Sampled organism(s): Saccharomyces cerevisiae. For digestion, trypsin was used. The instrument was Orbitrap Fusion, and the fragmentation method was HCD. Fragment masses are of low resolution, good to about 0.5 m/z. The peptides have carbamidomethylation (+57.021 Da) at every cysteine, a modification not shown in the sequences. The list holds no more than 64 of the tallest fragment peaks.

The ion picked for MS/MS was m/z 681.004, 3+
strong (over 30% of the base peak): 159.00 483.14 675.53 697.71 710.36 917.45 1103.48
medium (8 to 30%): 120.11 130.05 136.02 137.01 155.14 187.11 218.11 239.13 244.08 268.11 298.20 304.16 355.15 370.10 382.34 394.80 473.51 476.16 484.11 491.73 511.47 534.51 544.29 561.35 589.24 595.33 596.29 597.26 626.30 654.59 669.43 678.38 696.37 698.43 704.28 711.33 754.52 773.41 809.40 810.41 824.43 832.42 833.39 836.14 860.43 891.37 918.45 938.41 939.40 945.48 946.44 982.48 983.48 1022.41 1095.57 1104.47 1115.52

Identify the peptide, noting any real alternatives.
1) THMIINVEWGSFDNELK(+8)	very high

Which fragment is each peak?
  155.14 y1
  159.00 imm. W
  239.13 b2
  268.11 y2
  370.10 b3
  483.14 b4
  484.11 b4 M+1
  596.29 b5
  597.26 b5 M+1
  626.30 y5
  710.36 b6
  711.33 b6 M+1
  773.41 y6
  809.40 b7
  810.41 b7 M+1
  860.43 y7
  917.45 y8
  918.45 y8 M+1
  938.41 b8
  939.40 b8 M+1
  1103.48 y9
  1104.47 y9 M+1

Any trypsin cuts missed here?
None.

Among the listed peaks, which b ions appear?
b2, b3, b4, b5, b6, b7 and b8.

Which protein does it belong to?
Glucokinase-1 (GLK1, P17709), residues 282 to 298.